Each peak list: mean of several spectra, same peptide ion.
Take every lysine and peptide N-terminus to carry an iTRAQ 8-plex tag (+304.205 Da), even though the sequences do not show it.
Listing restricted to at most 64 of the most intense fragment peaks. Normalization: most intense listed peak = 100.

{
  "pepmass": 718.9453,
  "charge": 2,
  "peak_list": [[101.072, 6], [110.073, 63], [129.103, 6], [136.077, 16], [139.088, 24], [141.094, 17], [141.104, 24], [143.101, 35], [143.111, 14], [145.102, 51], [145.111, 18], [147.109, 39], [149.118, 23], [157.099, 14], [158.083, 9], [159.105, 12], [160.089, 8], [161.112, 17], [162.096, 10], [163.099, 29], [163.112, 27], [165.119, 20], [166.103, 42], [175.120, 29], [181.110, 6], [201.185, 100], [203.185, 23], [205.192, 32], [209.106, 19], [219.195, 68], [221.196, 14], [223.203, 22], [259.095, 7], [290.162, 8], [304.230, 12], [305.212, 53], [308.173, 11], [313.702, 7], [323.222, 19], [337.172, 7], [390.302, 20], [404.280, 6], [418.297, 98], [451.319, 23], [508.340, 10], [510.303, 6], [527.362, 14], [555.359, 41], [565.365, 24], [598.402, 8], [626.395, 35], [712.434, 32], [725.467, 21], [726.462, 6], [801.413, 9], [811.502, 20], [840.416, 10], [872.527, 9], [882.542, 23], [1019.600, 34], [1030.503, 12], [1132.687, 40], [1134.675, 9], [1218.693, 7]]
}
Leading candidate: IHAVFGGK
Confidence in the match: 99%
Bond coverage: 7 of 7; From protein: Hydrogenase-1 large chain (hyaB, P0ACD8); Position in protein: 219-226; Order taken from the database: none
Peak assignments:
b1	418.297
H immonium	110.073
intact tag	305.212
b2	555.359
b3	626.395
y7	1019.600
y4	712.434
y3	565.365
y6	882.542
y1	451.319
b4	725.467
a1	390.302
y5	811.502
a2	527.362
int. HAV	308.173
y2	508.340
b5	872.527
a3	598.402
b4 M+1	726.462
y7++	510.303

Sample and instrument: The origin of the sample is Escherichia coli. Fragment ions were generated by HCD.